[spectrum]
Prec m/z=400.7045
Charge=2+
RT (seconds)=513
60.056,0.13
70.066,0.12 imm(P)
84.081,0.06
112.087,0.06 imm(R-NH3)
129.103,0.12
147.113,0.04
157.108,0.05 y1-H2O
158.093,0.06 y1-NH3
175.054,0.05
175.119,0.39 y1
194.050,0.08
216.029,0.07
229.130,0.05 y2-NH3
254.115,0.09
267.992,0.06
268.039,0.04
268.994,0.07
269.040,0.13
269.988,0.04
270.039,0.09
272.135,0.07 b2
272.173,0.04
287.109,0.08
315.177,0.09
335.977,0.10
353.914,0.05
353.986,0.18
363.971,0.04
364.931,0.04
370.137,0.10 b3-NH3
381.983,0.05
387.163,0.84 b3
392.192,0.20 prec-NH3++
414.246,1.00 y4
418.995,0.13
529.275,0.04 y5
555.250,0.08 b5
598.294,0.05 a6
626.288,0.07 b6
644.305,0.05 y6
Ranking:
1) RDDPAAR, confident, 99%
Modifications: none | Chemical formula: C31H53N13O12 | Monoisotopic mass: 799.3937 Da | Mass error: +1.0 ppm | Intensity explained: 63% | Organism: Homo sapiens | Observed mass: 799.394 Da | Residues the ladder does not order: P4-A5

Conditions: Taxon: Homo sapiens. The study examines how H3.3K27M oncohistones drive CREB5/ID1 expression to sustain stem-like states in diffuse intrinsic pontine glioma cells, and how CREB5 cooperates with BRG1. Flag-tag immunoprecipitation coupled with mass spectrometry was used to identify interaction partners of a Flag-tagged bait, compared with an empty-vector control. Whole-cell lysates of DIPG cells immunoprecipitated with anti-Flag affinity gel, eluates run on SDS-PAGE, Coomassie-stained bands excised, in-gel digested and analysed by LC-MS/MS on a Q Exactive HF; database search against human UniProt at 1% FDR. Sample conditions: material: anti-Flag immunoprecipitate from whole-cell lysate; extract: Flag affinity pull-down, SDS-PAGE gel bands. The proteins were cleaved with trypsin. How were the spectra acquired? On Q Exactive HF, using HCD.